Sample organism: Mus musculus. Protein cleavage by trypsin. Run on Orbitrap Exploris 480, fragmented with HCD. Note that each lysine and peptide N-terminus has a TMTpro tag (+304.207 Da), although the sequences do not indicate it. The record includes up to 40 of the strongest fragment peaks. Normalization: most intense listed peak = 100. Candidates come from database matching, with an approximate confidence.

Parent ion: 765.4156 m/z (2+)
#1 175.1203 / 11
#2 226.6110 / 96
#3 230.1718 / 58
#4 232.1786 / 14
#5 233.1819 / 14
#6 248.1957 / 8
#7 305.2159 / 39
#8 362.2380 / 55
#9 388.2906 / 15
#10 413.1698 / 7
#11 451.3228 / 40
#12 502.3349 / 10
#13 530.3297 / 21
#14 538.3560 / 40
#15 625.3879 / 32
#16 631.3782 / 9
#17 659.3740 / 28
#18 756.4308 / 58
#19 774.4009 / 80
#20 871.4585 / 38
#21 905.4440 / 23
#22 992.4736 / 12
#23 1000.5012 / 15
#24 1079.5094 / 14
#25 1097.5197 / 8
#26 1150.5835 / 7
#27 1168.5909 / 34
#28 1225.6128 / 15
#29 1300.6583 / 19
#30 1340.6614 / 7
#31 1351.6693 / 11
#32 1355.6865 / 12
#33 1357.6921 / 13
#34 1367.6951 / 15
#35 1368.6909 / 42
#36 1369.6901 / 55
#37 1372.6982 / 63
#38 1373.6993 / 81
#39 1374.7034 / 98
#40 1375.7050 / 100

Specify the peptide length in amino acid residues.
The peptide has 9 residues.

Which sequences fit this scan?
  GPAEDMSSK | high

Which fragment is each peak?
- 451.3228: y1
- 538.3560: y2
- 625.3879: y3
- 756.4308: y4
- 871.4585: y5
- 1000.5012: y6
- 1168.5909: y8
- 362.2380: b1
- 530.3297: b3
- 659.3740: b4
- 774.4009: b5
- 905.4440: b6
- 992.4736: b7
- 1079.5094: b8
- 1150.5835: y8-H2O
- 502.3349: a3
- 631.3782: a4
- 413.1698: int. PAED
- 305.2159: whole tag

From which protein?
Cytoskeleton-associated protein 5 (Ckap5, A2AGT5), residues 1455 to 1463.

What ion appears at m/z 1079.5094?
The ion observed at m/z 1079.5094 is b8. It represents the first 8 residues (GPAEDMSS), charge 1+.